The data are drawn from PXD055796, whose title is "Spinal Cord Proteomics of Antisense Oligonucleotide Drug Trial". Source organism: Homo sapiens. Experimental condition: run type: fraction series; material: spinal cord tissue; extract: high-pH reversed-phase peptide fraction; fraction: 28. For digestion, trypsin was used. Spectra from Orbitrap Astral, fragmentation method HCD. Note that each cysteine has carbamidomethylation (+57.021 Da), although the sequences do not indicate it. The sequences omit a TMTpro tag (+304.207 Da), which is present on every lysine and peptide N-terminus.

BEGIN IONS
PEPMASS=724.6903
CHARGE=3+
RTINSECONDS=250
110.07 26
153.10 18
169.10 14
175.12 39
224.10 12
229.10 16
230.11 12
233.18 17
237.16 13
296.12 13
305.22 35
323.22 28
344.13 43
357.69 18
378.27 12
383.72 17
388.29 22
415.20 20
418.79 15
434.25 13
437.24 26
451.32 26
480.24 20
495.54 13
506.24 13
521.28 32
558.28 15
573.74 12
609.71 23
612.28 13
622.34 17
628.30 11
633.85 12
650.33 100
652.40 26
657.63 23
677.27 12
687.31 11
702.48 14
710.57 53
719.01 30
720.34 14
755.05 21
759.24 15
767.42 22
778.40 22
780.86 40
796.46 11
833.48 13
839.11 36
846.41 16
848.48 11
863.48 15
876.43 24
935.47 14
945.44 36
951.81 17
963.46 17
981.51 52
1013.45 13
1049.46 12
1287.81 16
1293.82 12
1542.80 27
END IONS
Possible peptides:
- ESEPESPMDVDNSK | 0.99
Formula: C78[13C]14H148N18[15N]4O35S | Explained intensity: 33% | Cleavages seen: 9 of 13 | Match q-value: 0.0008
Peak annotations: 451.32 (y_1); 652.40 (y_3); 767.42 (y_4); 981.51 (y_6); 434.25 (b_1); 521.28 (b_2); 650.33 (b_3); 876.43 (b_5); 963.46 (b_6); 848.48 (y_5-H2O); 945.44 (b_6-H2O); 622.34 (a_3); 719.01 (precursor-NH3+++); 344.13 (int PMD)